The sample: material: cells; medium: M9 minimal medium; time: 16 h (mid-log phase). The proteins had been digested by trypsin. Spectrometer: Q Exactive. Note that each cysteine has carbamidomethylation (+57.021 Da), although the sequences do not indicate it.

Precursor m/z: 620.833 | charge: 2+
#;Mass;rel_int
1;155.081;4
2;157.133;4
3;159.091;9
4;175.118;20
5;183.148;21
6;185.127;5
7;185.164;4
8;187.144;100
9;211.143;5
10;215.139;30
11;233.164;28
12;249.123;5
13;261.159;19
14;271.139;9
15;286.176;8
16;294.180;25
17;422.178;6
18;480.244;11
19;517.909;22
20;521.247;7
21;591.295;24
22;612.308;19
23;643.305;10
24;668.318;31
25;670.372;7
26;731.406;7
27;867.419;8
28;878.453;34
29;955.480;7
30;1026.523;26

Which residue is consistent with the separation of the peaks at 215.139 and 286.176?
Spacing 71.037 -> alanine (A), residue mass 71.037.

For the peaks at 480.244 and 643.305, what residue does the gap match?
A gap of 163.061 fits tyrosine (Y), residue mass 163.063.

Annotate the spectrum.
y2 +FK = 294.180; y4 +GE = 480.244; y5 +Y = 643.305; y8 +AQL = 955.480; y9 +A = 1026.523; b2 +TL = 215.139; b3 +A = 286.176; y7-NH3 = 867.419; a2 = 187.144; internal-LA-CO = 157.133; internal-LA = 185.127; internal-AAQ = 271.139

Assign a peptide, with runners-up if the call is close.
- TLAAQLYGEFK, 99%
Probable co-eluting peptide: LFTPIFVCSR, 2+, precursor 620.33. Ions: y1 = 175.118; b2 = 261.159; y3 = 422.178; y4 = 521.247; y5 = 668.318; y7 = 878.453